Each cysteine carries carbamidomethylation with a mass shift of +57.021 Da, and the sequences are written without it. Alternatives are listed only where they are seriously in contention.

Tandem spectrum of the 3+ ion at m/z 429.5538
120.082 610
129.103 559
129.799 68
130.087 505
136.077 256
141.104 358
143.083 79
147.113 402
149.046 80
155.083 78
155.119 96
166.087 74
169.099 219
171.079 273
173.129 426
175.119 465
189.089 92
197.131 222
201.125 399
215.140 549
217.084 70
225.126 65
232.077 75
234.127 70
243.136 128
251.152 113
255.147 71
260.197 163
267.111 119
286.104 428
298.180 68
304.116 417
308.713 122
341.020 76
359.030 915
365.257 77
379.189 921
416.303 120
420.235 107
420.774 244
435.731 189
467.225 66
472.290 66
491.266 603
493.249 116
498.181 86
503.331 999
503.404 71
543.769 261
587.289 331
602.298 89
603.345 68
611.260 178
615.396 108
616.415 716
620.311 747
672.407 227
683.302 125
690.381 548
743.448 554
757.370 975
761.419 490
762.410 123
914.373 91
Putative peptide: LSTDIHEACLK [almost certain, 99%]
PTMs: only the fixed ones
Molecular formula: C54H91N15O19S
Intensity explained: 43%
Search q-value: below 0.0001
Precursor neutral mass: 1285.640 Da
Marked peaks:
147.113  y1
260.197  y2
420.235  y3
491.266  y4
620.311  y5
757.370  y6
379.189  y6++
435.731  y7++
493.249  y8++
543.769  y9++
587.289  y10++
201.125  b2
129.103  y1-H2O
130.087  y1-NH3
602.298  y5-H2O
173.129  a2
286.104  int(STD-H2O)
304.116  int(STD)
467.225  int(TDIH)
498.181  int(HEAC)

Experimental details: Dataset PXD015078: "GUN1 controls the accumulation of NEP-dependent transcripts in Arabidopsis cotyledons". Taxonomy: Arabidopsis thaliana. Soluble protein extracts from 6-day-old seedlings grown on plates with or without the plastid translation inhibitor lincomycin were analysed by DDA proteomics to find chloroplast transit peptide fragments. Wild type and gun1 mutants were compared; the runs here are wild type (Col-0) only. Sample conditions: strain: Col-0; genotype: wild type; material: seedlings (cotyledons); treatment: lincomycin; time: 6 days after sowing; extract: soluble protein fraction. Digestion was done with trypsin. Mass spectrometer used: Q Exactive.